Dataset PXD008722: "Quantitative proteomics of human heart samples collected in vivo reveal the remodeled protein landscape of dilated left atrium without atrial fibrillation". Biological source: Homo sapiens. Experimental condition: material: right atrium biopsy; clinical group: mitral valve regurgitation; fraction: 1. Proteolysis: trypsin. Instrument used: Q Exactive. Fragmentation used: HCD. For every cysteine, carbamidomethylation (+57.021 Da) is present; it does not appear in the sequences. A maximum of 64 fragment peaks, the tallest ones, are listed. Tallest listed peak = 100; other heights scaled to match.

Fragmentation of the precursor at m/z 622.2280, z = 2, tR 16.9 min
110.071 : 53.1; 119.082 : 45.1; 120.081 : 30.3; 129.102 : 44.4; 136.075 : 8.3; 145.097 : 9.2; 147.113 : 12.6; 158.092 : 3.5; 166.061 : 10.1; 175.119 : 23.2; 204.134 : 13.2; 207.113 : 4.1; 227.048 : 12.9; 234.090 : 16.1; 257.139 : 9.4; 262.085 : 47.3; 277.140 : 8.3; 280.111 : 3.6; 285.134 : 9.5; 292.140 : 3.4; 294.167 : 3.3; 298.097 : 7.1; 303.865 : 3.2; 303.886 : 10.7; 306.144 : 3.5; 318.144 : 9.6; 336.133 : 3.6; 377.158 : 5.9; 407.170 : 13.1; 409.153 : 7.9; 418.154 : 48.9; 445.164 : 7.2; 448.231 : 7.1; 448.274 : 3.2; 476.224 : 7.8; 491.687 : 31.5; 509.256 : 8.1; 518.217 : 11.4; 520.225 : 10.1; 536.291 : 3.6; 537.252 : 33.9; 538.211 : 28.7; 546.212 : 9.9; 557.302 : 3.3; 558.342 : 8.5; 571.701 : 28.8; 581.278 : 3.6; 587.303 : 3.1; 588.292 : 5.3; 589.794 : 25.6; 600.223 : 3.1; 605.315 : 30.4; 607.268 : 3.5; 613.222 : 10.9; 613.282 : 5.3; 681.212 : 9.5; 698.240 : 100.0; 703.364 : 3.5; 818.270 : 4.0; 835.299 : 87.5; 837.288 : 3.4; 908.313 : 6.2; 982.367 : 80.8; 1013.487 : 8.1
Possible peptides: no reliable match
Measured neutral mass: 1242.441 Da